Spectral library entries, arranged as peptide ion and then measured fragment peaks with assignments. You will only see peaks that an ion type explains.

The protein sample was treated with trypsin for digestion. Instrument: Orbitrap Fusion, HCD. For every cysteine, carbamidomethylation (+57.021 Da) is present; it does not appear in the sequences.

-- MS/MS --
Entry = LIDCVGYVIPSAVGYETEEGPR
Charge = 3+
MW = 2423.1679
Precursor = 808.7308
#m/e Intensity annotation
167.081 9 int. PS-H2O
185.092 9 int. PS
199.180 11 a2
227.175 9 b2
238.118 31 int. PSA-H2O
256.129 20 int. PSA
272.172 8 y2
320.160 9 int. VGY
329.193 24 y3
355.197 17 int. PSAV
458.235 12 y4
587.278 11 y5
688.326 31 y6
696.325 25 y13 2+
817.369 30 y7
821.385 15 b7
920.454 36 b8
980.431 28 y8
1033.535 30 b9
1037.452 100 y9
1136.521 28 y10
1294.590 11 y12
1391.641 45 y13
Confidence: 0.99

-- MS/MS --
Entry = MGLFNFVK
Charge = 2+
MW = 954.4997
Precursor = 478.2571
#m/e Intensity annotation
104.053 28 Imm-M
120.081 100 Imm-F
129.102 14 y1-H2O
130.086 12 y1-NH3
147.113 16 y1
161.074 4 a2
189.069 16 b2
233.165 8 int. LF-CO
246.182 7 y2
261.159 4 int. LF
262.119 9 int. FN
302.153 4 b3
393.250 7 y3
409.188 6 int. FNF
507.293 8 y4
654.362 18 y5
767.446 9 y6
824.467 36 y7
Confidence: 0.99

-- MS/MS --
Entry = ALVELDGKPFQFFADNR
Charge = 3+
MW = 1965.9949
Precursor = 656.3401
#m/e Intensity annotation
157.133 44 a2
175.118 6 y1
185.127 47 b2
186.122 17 int. GK
201.122 26 int. VE-CO
229.117 27 int. VE
284.195 14 b3
289.160 34 y2
301.149 9 int. DGK
342.201 7 int. LVE
413.238 9 b4
475.223 11 y4
571.274 7 y9 2+
622.291 15 y5
663.829 16 y11 2+
721.343 18 y12 2+
769.361 18 y6
777.885 23 y13 2+
778.386 25 y13 2+ M+1
833.400 7 y14-H2O 2+
833.899 10 y14-NH3 2+
842.404 28 y14 2+
891.938 21 y15 2+
897.417 8 y7
1141.534 100 y9
Confidence: 0.99

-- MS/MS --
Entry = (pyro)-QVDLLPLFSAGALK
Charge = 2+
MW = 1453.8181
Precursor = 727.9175
#m/e Intensity annotation
129.101 16 y1-H2O
147.112 17 y1
183.111 9 a2
211.106 9 b2
242.148 8 int. GAL
260.195 9 y2
326.132 36 b3
358.210 9 int. PLF
388.253 11 y4
411.221 62 a4
439.216 47 b4
459.290 9 y5
546.322 15 y6
693.389 17 y7
903.524 100 y9
1016.603 8 y10
Confidence: 0.99